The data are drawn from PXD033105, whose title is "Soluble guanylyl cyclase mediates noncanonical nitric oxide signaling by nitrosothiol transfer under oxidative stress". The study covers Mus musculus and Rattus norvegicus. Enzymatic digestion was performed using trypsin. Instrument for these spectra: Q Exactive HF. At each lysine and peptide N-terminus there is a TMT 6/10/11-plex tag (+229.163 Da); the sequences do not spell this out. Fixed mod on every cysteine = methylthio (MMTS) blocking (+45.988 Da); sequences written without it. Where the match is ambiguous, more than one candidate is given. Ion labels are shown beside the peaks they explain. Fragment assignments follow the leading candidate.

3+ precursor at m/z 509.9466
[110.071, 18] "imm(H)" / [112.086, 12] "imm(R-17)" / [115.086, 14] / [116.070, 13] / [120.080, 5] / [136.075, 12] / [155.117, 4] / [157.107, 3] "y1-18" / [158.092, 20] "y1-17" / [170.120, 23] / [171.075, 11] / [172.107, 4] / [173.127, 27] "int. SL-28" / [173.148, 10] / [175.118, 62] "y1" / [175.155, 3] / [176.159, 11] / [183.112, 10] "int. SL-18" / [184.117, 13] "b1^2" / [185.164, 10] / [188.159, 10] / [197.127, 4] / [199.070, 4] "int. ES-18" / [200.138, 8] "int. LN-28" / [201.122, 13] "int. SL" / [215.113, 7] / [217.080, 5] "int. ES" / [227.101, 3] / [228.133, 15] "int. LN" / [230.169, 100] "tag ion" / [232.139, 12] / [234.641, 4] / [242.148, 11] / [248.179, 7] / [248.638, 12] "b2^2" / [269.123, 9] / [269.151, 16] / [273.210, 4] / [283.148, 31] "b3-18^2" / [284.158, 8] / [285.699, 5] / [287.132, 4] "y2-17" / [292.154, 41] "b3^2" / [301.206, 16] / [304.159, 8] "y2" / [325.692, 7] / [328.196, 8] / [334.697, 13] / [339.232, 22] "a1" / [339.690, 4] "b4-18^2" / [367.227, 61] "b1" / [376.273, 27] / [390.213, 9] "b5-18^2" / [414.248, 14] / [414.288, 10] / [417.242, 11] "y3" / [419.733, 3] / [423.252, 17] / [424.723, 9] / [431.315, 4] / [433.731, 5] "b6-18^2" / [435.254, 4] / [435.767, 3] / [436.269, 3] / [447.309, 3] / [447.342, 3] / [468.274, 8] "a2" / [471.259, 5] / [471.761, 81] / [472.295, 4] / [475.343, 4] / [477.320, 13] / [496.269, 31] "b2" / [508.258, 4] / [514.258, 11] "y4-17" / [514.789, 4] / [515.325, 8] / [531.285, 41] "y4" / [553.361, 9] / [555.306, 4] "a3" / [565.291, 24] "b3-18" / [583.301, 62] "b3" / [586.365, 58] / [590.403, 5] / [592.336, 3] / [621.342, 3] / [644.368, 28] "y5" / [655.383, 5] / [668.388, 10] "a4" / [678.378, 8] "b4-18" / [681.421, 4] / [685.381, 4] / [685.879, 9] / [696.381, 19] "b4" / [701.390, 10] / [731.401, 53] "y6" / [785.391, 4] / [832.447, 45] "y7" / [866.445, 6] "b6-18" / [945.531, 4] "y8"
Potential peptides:
1. HESLTSLNLER (99%)
Modified residues: only the fixed ones; Chemical formula: C62[13C]4H111N18[15N]O22; Monoisotopic mass: 1526.8256 Da; Share of listed intensity explained: 59%; Bond coverage: 10 of 10; Precursor neutral mass: 1526.818 Da